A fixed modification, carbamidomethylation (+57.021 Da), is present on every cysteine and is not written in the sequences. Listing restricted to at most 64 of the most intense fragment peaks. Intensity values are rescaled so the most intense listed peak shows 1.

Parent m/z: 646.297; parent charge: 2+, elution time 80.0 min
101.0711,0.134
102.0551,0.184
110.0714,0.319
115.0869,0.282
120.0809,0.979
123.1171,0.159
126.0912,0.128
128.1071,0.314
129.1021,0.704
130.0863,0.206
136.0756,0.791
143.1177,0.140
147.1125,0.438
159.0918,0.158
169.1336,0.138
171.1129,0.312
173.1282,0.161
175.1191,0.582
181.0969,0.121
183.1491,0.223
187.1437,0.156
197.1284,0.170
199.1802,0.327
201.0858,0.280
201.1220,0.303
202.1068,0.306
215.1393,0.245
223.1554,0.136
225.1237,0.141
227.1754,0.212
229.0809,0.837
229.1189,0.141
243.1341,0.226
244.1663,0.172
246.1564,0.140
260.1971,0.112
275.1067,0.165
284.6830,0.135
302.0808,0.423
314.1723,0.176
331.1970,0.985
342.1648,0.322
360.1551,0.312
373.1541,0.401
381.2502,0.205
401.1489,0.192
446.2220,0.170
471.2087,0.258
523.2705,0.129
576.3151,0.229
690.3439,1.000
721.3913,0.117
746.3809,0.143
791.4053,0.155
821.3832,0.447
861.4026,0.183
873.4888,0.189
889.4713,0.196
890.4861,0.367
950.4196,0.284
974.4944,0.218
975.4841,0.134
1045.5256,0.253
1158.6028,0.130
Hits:
* (ac)-ADIEMPFDPSK	very likely, 85%
* another sequence or form	long shot, 15%
PTMs: acetylation on the N-terminus; Calculated mass: 1290.5802 Da; Intensity explained: 41%; Precursor neutral mass: 1290.579 Da; Order not fixed by the main ion series: A1-D2, P6-F7, P9-S10
Ion assignments: 102.06: immonium E, 120.08: immonium F, 129.10: y1-H2O+, 130.09: y1-NH3+, 147.11: y1+, 201.09: a2+, 229.08: b2+, 314.17: a3+, 331.20: y3+, 342.16: b3+, 360.16: int. PFD, 446.22: y4+, 471.21: b4+, 690.34: y6+, 821.38: y7+, 950.42: y8+

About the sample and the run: Species of origin: Mus musculus. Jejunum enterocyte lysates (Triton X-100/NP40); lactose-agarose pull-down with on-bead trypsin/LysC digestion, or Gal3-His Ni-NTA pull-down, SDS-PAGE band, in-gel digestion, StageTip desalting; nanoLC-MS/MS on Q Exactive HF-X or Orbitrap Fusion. The sample: strain: C57BL/6; material: jejunum enterocytes. The digestion used trypsin. The experiment used HCD for fragmentation.